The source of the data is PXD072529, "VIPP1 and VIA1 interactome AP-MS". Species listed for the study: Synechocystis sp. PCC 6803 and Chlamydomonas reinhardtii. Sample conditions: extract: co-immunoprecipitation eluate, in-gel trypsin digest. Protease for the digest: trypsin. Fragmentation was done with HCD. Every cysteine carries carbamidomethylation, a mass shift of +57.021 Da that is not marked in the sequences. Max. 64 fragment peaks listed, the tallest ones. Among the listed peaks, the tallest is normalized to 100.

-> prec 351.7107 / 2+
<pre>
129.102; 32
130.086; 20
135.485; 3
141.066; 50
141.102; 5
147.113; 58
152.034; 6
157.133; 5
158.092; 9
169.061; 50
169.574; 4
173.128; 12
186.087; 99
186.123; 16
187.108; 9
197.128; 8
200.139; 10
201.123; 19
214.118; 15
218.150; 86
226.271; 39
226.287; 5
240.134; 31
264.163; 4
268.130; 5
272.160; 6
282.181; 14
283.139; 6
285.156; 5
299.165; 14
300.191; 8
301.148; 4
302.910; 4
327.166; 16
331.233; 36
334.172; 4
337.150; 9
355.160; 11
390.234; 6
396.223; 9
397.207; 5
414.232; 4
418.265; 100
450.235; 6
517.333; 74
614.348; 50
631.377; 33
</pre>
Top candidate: ANVSLAK
ID confidence: 99%
Mods: none
Elemental formula: C30H55N9O10
Theoretical neutral mass: 701.4072 Da
Matched intensity: 76%
Cleavages seen: 6 of 6
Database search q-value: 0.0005
Protein: Mg-protoporphyrin IX chelatase (CHLRE_05g242000v5, A8I531)
Location: 671-677
Organism: Chlamydomonas reinhardtii
Precursor neutral mass: 701.407 Da
Residues whose order the peaks leave open: none
Identified fragments: 147.113 [y1] | 218.150 [y2] | 331.233 [y3] | 418.265 [y4] | 517.333 [y5] | 631.377 [y6] | 186.087 [b2] | 285.156 [b3] | 129.102 [y1-H2O] | 130.086 [y1-NH3] | 200.139 [y2-H2O] | 201.123 [y2-NH3] | 614.348 [y6-NH3] | 169.061 [b2-NH3] | 268.130 [b3-NH3] | 355.160 [b4-NH3] | 158.092 [a2] | 186.123 [internal NV-CO] | 187.108 [internal VS] | 214.118 [internal NV] | 272.160 [internal SLA] | 282.181 [internal VSL-H2O] | 283.139 [internal NVS-H2O] | 300.191 [internal VSL] | 301.148 [internal NVS] | 414.232 [internal NVSL]